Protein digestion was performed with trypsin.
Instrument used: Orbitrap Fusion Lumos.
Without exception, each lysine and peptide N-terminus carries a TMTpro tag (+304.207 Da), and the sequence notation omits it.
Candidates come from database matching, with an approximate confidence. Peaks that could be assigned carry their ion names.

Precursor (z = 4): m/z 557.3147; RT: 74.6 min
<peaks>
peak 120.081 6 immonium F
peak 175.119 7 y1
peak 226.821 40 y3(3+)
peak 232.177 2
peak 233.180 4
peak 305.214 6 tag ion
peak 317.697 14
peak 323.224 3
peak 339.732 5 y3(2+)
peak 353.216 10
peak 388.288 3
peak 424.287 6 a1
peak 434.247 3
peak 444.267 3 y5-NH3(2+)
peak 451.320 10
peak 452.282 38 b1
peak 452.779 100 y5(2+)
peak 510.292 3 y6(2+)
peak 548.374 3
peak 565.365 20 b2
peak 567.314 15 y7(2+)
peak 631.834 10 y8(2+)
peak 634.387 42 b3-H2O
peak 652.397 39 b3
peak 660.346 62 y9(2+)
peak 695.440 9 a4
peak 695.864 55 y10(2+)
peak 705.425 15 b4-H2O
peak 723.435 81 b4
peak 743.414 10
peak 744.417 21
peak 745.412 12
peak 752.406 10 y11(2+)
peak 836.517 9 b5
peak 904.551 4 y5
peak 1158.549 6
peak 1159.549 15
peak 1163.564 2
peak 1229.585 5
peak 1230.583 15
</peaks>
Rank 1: FLSALAGENDPEAKR
P(correct): 0.99
PTMs: only the fixed ones
Formula: C86[13C]14H162N22[15N]4O30
Calculated mass: 2225.2301 Da
Mass error: -0.2 ppm
Matched intensity: 81%
Bonds covered: 12 of 14
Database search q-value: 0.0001